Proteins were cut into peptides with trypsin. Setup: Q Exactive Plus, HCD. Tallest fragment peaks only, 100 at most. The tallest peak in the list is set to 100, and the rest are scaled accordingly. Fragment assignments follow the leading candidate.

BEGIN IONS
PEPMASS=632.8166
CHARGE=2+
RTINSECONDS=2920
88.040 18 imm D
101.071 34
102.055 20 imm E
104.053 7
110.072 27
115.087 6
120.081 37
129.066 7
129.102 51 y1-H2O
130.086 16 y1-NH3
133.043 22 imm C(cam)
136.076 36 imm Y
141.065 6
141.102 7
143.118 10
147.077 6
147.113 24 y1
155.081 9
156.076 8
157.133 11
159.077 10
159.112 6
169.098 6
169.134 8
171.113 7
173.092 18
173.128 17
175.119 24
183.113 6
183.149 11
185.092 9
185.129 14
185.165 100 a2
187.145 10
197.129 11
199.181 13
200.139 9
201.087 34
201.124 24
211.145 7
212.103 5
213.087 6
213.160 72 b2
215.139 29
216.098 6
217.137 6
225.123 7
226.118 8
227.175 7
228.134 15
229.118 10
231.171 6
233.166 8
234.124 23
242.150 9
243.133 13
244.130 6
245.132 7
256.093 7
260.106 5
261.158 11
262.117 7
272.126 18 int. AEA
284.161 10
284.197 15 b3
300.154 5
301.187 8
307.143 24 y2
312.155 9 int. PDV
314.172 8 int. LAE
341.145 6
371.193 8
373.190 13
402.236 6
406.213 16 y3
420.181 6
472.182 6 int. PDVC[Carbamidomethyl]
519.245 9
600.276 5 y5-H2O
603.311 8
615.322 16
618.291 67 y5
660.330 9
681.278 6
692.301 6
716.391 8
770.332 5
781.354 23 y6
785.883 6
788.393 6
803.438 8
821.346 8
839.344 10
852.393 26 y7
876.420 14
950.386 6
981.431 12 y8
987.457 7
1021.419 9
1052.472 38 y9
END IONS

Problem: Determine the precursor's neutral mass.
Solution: That works out to 1263.619 Da: (m/z − 1.00728) × 2.

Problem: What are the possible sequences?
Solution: {"VLAEAYPDVC[Carbamidomethyl]K": "high, 99%"}